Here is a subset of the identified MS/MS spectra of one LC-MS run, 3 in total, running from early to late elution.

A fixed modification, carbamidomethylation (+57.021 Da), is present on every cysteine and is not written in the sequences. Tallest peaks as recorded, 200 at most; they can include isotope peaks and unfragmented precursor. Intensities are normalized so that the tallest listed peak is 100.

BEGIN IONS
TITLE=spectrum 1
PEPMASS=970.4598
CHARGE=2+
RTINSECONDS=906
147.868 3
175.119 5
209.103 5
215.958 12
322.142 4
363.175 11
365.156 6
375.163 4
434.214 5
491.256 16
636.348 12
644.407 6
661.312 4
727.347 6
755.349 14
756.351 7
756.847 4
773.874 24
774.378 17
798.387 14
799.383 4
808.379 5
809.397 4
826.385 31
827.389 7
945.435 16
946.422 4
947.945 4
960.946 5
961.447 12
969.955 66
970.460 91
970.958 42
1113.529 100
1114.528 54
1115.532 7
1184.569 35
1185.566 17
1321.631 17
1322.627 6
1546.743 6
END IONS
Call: YGTAPQHAPAPQNDTSQR picked at isotope +1, probability 90%
Explained peaks: y1 = 175.12; int(HA) = 209.10; b3 = 322.14; b4-18 = 375.16; int(APQH) = 434.21; y4 = 491.26; y12^2 = 661.31; b7 = 755.35; b7 isotope = 756.35; y14^2 = 773.87; y14^2 isotope = 774.38; a8 = 798.39; b8-18 = 808.38; y15^2 = 809.40; b8 = 826.39; b8 isotope = 827.39; y8 = 945.44; p-18^2 = 960.95; p-17^2 = 961.45; p^2 = 969.96; p^2 isotope = 970.46; p^2 2nd isotope = 970.96; y10 = 1113.53; y10 isotope = 1114.53; y10 2nd isotope = 1115.53; y11 = 1184.57; y11 isotope = 1185.57; y12 = 1321.63; y12 isotope = 1322.63; y14 = 1546.74

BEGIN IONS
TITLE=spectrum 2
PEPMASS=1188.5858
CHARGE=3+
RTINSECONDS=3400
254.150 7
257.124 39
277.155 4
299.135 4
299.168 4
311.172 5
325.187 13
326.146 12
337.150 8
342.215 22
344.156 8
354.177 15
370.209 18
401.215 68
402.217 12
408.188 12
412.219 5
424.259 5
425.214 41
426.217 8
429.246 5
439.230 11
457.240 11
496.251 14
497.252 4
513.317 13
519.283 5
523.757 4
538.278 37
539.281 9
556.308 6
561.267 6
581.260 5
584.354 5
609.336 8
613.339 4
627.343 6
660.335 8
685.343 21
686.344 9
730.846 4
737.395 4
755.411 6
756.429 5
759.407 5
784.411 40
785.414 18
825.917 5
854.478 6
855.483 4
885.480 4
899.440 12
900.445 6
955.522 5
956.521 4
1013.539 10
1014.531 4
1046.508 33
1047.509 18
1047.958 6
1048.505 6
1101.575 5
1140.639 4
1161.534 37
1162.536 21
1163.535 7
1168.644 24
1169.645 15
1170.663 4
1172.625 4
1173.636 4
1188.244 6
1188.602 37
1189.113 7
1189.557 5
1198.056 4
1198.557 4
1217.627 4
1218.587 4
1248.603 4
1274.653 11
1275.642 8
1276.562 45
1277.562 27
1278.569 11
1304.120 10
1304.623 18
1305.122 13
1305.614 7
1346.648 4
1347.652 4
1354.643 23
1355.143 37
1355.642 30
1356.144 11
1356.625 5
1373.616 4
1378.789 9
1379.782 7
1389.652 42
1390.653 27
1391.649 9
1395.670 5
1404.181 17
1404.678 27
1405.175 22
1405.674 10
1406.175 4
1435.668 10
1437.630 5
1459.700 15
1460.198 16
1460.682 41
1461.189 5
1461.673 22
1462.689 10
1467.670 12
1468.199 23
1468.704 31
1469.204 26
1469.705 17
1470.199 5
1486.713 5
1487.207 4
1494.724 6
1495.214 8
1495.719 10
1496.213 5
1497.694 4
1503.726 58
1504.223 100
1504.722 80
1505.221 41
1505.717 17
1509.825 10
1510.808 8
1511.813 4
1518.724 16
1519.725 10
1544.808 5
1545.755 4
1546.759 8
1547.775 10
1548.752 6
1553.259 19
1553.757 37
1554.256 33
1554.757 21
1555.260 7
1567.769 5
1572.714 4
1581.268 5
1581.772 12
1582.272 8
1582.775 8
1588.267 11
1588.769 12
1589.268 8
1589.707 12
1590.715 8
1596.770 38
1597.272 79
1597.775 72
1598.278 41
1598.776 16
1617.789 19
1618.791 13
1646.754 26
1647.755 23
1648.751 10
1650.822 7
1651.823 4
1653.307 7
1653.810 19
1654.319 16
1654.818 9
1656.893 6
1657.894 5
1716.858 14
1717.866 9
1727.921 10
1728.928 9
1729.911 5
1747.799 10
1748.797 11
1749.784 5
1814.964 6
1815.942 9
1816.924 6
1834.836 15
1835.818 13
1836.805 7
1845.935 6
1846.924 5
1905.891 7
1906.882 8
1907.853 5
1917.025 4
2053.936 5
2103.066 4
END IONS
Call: GGAALSVAQVTGRPIMFASTGEALDDFDVFHPER picked at isotope +2, probability 99%
Explained peaks: b4 = 257.12; a5 = 342.22; b5 = 370.21; y3 = 401.22; y3 isotope = 402.22; a6 = 429.25; b6-18 = 439.23; b6 = 457.24; y8^2 = 523.76; y4 = 538.28; y4 isotope = 539.28; b7 = 556.31; b8-18 = 609.34; b8 = 627.34; y5 = 685.34; y5 isotope = 686.34; y12^2 = 730.85; b9-18 = 737.40; b9 = 755.41; y6 = 784.41; y6 isotope = 785.41; b10 = 854.48; b10 isotope = 855.48; y7 = 899.44; y7 isotope = 900.45; b11 = 955.52; b11 isotope = 956.52; y8 = 1046.51; y8 isotope = 1047.51; y8 2nd isotope = 1048.51; y9 = 1161.53; y9 isotope = 1162.54; y9 2nd isotope = 1163.54; b13 = 1168.64; b13 isotope = 1169.65; y10 = 1276.56; y10 isotope = 1277.56; y10 2nd isotope = 1278.57; y23^2 = 1304.12; y23^2 isotope = 1304.62; y23^2 2nd isotope = 1305.12; y23^2 3rd isotope = 1305.61; y24^2 = 1354.64; y24^2 isotope = 1355.14; y24^2 2nd isotope = 1355.64; y24^2 3rd isotope = 1356.14; b15 = 1378.79; b15 isotope = 1379.78; y11 = 1389.65; y11 isotope = 1390.65; y11 2nd isotope = 1391.65; y25-17^2 = 1395.67; y25^2 = 1404.18; y25^2 isotope = 1404.68; y25^2 2nd isotope = 1405.18; y25^2 3rd isotope = 1405.67; y26-17^2 = 1459.70; y26-17^2 isotope = 1460.20; y12 = 1460.68; y12 isotope = 1461.67; y12 2nd isotope = 1462.69; y26^2 = 1468.20; y26^2 isotope = 1468.70; y26^2 2nd isotope = 1469.20; y26^2 3rd isotope = 1469.71; y27-18^2 = 1494.72; y27-18^2 isotope = 1495.21; y27-18^2 2nd isotope = 1495.72; y27-18^2 3rd isotope = 1496.21; y27^2 = 1503.73; y27^2 isotope = 1504.22; y27^2 2nd isotope = 1504.72; y27^2 3rd isotope = 1505.22; b16 = 1509.83; y28^2 = 1553.26; y28^2 isotope = 1553.76; y28^2 2nd isotope = 1554.26; y28^2 3rd isotope = 1554.76; y13-17 = 1572.71; b31^2 = 1581.27; b31^2 isotope = 1581.77; b31^2 2nd isotope = 1582.27; b31^2 3rd isotope = 1582.78; y29-17^2 = 1588.27; y29-17^2 isotope = 1588.77; y29-17^2 2nd isotope = 1589.27; y13 = 1589.71; y13 isotope = 1590.72; y29^2 = 1596.77; y29^2 isotope = 1597.27; y29^2 2nd isotope = 1597.78; y29^2 3rd isotope = 1598.28; y14 = 1646.75; y14 isotope = 1647.76; y14 2nd isotope = 1648.75; y30^2 = 1653.31; y30^2 isotope = 1653.81; y30^2 2nd isotope = 1654.32; y30^2 3rd isotope = 1654.82; b17 = 1656.89; b17 isotope = 1657.89; b18 = 1727.92; b18 isotope = 1728.93; y15 = 1747.80; y15 isotope = 1748.80; b19 = 1814.96; y16 = 1834.84; y17 = 1905.89; y17 isotope = 1906.88

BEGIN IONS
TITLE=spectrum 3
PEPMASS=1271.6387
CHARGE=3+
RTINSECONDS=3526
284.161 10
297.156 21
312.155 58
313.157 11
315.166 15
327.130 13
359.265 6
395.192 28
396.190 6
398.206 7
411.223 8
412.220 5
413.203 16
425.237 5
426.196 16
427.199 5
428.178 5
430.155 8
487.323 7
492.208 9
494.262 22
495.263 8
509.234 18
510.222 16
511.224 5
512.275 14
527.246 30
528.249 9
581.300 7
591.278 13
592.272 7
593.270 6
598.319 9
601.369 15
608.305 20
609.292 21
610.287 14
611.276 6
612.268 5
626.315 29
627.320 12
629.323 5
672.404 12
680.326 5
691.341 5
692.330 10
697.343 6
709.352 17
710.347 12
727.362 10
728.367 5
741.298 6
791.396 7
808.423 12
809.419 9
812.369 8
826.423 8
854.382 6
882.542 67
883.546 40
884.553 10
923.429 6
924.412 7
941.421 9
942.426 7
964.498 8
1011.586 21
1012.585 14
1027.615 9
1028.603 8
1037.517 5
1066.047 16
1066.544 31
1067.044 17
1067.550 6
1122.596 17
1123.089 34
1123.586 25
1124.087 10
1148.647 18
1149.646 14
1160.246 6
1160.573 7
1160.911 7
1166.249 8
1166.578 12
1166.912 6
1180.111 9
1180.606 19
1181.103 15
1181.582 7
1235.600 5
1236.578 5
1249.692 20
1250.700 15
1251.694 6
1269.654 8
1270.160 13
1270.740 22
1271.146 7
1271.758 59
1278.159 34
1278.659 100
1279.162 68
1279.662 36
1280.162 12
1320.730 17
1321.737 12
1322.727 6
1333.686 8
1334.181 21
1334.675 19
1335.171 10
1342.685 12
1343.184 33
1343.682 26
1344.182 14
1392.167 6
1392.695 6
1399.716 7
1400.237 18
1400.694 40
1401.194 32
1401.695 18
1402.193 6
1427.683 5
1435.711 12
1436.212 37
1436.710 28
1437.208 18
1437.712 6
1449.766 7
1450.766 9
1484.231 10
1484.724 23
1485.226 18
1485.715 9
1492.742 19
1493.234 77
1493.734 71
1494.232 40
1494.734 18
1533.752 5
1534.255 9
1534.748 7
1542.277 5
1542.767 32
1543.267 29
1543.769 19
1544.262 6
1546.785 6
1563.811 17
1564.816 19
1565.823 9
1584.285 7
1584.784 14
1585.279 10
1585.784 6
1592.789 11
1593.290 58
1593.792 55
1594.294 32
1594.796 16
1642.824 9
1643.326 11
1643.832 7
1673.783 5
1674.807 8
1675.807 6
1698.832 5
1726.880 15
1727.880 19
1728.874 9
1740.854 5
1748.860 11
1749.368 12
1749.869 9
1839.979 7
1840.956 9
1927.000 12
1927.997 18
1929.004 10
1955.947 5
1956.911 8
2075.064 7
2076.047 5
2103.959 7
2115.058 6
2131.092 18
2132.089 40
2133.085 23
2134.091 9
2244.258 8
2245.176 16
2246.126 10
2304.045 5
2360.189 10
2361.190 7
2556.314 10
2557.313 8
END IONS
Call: VTNPDVTVNADEPVDIGFSLYN[+0.9840]EATHEPLANQLVK picked at isotope +2, probability 85%
Explained peaks: b3-18 = 297.16; int(PDV) = 312.16; int(PDV) isotope = 313.16; b3 = 315.17; int(NPD) = 327.13; y3 = 359.27; b4-17 = 395.19; int(EPLA) = 411.22; b4 = 412.22; int(PDVT) = 413.20; int(TNPD) = 428.18; int(NADE) = 430.16; y4 = 487.32; b5-18 = 509.23; b5-17 = 510.22; b5-17 isotope = 511.22; int(PDVTV) = 512.28; b5 = 527.25; b5 isotope = 528.25; a6 = 598.32; y5 = 601.37; b6-18 = 608.31; b6-17 = 609.29; b6 = 626.32; b6 isotope = 627.32; y6 = 672.40; b7-18 = 709.35; b7 = 727.36; b7 isotope = 728.37; b8-18 = 808.42; b8 = 826.42; y8 = 882.54; y8 isotope = 883.55; y8 2nd isotope = 884.55; y17^2 = 964.50; y9 = 1011.59; y9 isotope = 1012.59; y19^2 = 1066.54; y19^2 isotope = 1067.04; y19^2 2nd isotope = 1067.55; y20^2 = 1123.09; y20^2 isotope = 1123.59; y20^2 2nd isotope = 1124.09; y10 = 1148.65; y10 isotope = 1149.65; y32^3 = 1166.25; y32^3 isotope = 1166.58; y32^3 2nd isotope = 1166.91; y21^2 = 1180.61; y21^2 isotope = 1181.10; y11 = 1249.69; y11 isotope = 1250.70; y11 2nd isotope = 1251.69; y23-18^2 = 1269.65; y23-18^2 isotope = 1270.16; y23^2 = 1278.66; y23^2 isotope = 1279.16; y23^2 2nd isotope = 1279.66; y23^2 3rd isotope = 1280.16; y12 = 1320.73; y12 isotope = 1321.74; y24-18^2 = 1334.18; y24-18^2 isotope = 1334.68; y24-18^2 2nd isotope = 1335.17; y24^2 = 1343.18; y24^2 isotope = 1343.68; y24^2 2nd isotope = 1344.18; b26-17^2 = 1392.17; y25^2 = 1400.69; y25^2 isotope = 1401.19; y25^2 2nd isotope = 1401.70; y25^2 3rd isotope = 1402.19; y26-17^2 = 1427.68; y26^2 = 1436.21; y26^2 isotope = 1436.71; y26^2 2nd isotope = 1437.21; y26^2 3rd isotope = 1437.71; y13 = 1449.77; y13 isotope = 1450.77; y27-18^2 = 1484.23; y27-17^2 = 1484.72; y27-17^2 isotope = 1485.23; y27-17^2 2nd isotope = 1485.72; y27^2 = 1493.23; y27^2 isotope = 1493.73; y27^2 2nd isotope = 1494.23; y27^2 3rd isotope = 1494.73; y28-18^2 = 1533.75; y28-18^2 isotope = 1534.26; y28-18^2 2nd isotope = 1534.75; y28^2 = 1542.77; y28^2 isotope = 1543.27; y28^2 2nd isotope = 1543.77; y28^2 3rd isotope = 1544.26; y14-18 = 1546.79; y14 = 1564.82; y14 isotope = 1565.82; y29-18^2 = 1584.29; y29-18^2 isotope = 1584.78; y29-18^2 2nd isotope = 1585.28; y29-18^2 3rd isotope = 1585.78; y29^2 = 1593.29; y29^2 isotope = 1593.79; y29^2 2nd isotope = 1594.29; y29^2 3rd isotope = 1594.80; y30^2 = 1642.82; y30^2 isotope = 1643.33; y30^2 2nd isotope = 1643.83; y15 = 1727.88; y15 isotope = 1728.87; y32^2 = 1748.86; y32^2 isotope = 1749.37; y32^2 2nd isotope = 1749.87; y16 = 1840.96; y17 = 1928.00; y17 isotope = 1929.00; y18 = 2075.06; y19-17 = 2115.06; y19 = 2132.09; y19 isotope = 2133.09; y19 2nd isotope = 2134.09; y20 = 2245.18; y21 = 2360.19; y21 isotope = 2361.19; y23 = 2556.31; y23 isotope = 2557.31

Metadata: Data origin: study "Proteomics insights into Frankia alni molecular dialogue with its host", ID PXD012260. The sample under study is from Frankia alni ACN14a. Proteins were proteolysed with trypsin. Instrument of acquisition: Q Exactive.